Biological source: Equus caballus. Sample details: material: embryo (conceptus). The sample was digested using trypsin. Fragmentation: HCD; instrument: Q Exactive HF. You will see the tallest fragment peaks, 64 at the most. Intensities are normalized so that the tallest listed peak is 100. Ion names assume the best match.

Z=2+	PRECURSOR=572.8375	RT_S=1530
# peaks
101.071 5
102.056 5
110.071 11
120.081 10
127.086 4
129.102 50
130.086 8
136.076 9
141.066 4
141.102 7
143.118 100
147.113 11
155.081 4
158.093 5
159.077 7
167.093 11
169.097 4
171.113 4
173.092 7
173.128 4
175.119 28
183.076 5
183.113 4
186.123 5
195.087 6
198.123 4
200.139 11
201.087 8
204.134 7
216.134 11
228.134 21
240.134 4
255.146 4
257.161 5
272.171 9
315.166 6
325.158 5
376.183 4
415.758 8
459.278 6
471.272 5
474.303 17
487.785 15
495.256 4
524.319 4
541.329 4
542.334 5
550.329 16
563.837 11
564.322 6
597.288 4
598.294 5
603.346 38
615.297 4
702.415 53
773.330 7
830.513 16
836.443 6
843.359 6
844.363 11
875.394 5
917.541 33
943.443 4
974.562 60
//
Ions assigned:
a1	143.12
y9	974.56
y6	702.42
y5	603.35
y8	917.54
y1	175.12
b2	228.13
y4	474.30
y7	830.51
y9^2+	487.79
a2	200.14
int(SK)	216.13
precursor-H2O^2+	563.84
y7^2+	415.76
b3	315.17
precursor-NH3^2+	564.32
y8^2+	459.28
b5	542.33
E immonium	102.06
y1-NH3	158.09
y2-NH3	257.16
b1	171.11
b5-H2O	524.32
int(SK-H2O)	198.12
Plausible peptides:
1) (cam)-LGSKVETVVR, probability 85%
Mods: carbamidomethylation on the N-terminus; Formula: C49H89N15O16; Theoretical neutral mass: 1143.6612 Da; Mass error: -0.6 ppm; Explained intensity: 61%; Precursor neutral mass: 1143.660 Da; Order not shown by the fragments: T7-V9